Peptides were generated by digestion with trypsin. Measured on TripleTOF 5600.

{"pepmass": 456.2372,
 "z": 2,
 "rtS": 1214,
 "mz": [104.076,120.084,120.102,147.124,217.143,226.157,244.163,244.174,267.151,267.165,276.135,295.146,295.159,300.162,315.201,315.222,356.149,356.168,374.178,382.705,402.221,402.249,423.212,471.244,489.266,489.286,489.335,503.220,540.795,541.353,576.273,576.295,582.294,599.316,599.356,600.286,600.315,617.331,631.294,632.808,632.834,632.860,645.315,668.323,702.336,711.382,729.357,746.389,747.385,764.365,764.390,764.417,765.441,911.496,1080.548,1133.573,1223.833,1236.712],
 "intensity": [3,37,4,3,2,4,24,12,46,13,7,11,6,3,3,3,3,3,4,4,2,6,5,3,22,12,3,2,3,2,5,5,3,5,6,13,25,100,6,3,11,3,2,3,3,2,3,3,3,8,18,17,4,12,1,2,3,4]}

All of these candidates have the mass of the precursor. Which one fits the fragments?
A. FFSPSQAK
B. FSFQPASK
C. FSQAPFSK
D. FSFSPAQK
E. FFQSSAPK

FFQSSAPK (E). Matched b and y fragment ions: 4 for A, 3 for B, 2 for C, 2 for D and 10 for E.

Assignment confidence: very strong
Assigned peaks: 120.08 [a1+], 226.16 [y2-H2O+], 244.16 [y2+], 267.15 [a2+], 276.14 [internal FQ], 295.15 [b2+], 300.16 [y6-H2O++], 315.20 [y3+], 374.18 [y7-NH3++], 382.71 [y7++], 402.22 [y4+], 423.21 [b3+], 471.24 [y5-H2O+], 489.27 [y5+], 599.32 [y6-H2O+], 600.29 [y6-NH3+], 617.33 [y6+], 668.32 [b6+], 746.39 [y7-H2O+], 747.39 [y7-NH3+], 764.39 [y7+]